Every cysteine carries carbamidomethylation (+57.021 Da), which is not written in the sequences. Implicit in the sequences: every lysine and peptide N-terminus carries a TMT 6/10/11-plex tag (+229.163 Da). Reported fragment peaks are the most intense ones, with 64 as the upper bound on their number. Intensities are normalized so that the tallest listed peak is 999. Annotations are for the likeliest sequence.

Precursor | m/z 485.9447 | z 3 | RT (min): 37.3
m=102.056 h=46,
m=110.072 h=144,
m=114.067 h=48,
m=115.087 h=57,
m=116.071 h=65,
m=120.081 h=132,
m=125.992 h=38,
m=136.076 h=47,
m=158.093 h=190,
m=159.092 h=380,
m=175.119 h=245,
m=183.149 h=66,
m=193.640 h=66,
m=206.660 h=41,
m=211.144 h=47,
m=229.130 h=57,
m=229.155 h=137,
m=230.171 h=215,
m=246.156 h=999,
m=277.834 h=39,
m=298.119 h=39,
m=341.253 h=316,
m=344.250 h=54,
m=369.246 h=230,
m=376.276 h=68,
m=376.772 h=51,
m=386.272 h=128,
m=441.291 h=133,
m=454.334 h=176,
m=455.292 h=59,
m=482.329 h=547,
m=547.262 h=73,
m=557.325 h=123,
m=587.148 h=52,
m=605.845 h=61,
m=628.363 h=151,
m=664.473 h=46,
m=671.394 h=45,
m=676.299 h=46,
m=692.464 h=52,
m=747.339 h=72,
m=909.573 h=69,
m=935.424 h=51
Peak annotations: 175.119 y1, 246.156 y2, 547.262 y4, 676.299 y5, 747.339 y6, 386.272 b1, 193.640 b1^2+, 909.573 b6, 455.292 b6^2+, 605.845 b8^2+, 158.093 y1-NH3, 229.130 y2-NH3, 482.329 b2-NH3, 692.464 b4-NH3, 183.149 internal-IP-CO, 211.144 internal-IP, 102.056 Imm-E, 159.092 Imm-W, 230.171 cleaved tag
Putative peptide: RIPLAEWDAR [firm, 99%]
PTMs: only the fixed ones
Elemental formula: C63[13C]4H107N18[15N]O17
Calculated mass: 1454.8197 Da
Mass error: -5.1 ppm
Backbone bonds with an ion: 6 of 9
Precursor neutral mass: 1454.812 Da
Stretches of unproven order: I2-L4, W7-D8

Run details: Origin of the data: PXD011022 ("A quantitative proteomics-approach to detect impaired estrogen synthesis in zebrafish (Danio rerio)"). In terms of species, the sample is from Danio rerio. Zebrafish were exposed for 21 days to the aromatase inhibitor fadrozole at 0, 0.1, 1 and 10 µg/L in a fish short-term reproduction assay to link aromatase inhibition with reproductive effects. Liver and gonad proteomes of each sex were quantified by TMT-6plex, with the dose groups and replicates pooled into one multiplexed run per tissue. The sample: material: liver; time: 21 days exposure. Enzymatic digestion was performed using trypsin. Spectra from Q Exactive.